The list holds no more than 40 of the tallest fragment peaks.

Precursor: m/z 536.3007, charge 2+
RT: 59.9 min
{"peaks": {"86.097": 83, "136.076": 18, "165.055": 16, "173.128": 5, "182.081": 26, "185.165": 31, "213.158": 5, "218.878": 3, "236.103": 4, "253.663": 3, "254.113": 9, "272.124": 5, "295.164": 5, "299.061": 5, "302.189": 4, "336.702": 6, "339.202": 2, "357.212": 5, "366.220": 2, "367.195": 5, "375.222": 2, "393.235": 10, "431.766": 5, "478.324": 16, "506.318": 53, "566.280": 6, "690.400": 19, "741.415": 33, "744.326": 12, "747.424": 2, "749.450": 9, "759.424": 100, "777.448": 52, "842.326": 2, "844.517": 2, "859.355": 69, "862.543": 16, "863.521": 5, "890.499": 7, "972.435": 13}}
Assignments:
182.081  y(1) +Y
295.164  y(2) +I
566.280  y(5) +PSS
393.235  b(3) +RVH
506.318  b(4) +L
253.663  b(4)++
302.189  b(5)++ +P
690.400  b(6) +S
375.222  b(3)-H2O
336.702  b(6)-H2O++
759.424  b(7)-H2O
478.324  a(4)
254.113  int. PSS-H2O
272.124  int. PSS
86.097  Imm-L/I
136.076  Imm-Y
First choice: RVHLPSSIY, 99%
PTMs: none
Calculated mass: 1070.5873 Da
Precursor mass error: -0.4 ppm
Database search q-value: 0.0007
Source protein: Helicase MOV-10 (MOV10, Q9HCE1)
Location: 568-576
Organism: Homo sapiens
Order not shown by the fragments: R1-H3

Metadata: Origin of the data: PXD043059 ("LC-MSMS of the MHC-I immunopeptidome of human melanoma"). Sample origin: Homo sapiens. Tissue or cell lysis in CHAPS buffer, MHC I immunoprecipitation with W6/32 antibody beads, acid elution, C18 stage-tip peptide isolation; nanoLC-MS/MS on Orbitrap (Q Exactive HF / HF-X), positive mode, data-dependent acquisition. Conditions of this sample: extract: MHC class I immunoprecipitated peptides. Protease digestion: not performed.